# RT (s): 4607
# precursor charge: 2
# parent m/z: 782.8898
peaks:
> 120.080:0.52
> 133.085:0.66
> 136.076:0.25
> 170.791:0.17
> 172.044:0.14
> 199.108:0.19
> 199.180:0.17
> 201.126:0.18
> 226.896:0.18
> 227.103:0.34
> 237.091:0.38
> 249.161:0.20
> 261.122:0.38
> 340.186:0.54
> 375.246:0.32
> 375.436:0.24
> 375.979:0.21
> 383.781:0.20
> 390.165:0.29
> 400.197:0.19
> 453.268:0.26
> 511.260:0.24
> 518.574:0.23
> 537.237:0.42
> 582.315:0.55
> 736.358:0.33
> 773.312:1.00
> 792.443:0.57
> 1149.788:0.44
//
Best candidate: PELLEPIPYEFM(ox)A, probability 99%
Formula: C74H109N13O22S
Calculated mass: 1563.7531 Da
Mass error: +7.6 ppm
Protein: Large ribosomal subunit protein eL21 (RPL21, P46778)
Protein positions: 148-160
Species: Homo sapiens
Marked peaks:
* 120.080 = F immonium
* 136.076 = Y immonium
* 199.108 = a(2)
* 227.103 = b(2)
* 237.091 = y(2)
* 261.122 = int. PY
* 340.186 = b(3)
* 390.165 = int. PYE
* 453.268 = b(4)
* 537.237 = int. PYEF
* 582.315 = b(5)
* 773.312 = y(6)
* 792.443 = b(7)

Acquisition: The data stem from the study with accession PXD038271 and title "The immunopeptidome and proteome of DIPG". Taxonomy: Homo sapiens. Immunopeptidomics of patient-derived diffuse intrinsic pontine glioma (DIPG) cell lines to find HLA class I-presented peptide targets for immunotherapy. Four HLA-A*02:01-positive cell lines were lysed and HLA complexes captured sequentially, first with the anti-HLA-A2 antibody BB7.2, then with the pan class I antibody W6/32, giving one run per antibody per line. The sample: strain: SU-DIPG35; material: cultured cells; health: diffuse intrinsic pontine glioma; medium: tumor stem medium; extract: HLA-A2 peptide pull-down (BB7.2); method: Q Exactive Plus, nanoLC-MS/MS DDA. No protease digestion was performed before the peptides were measured.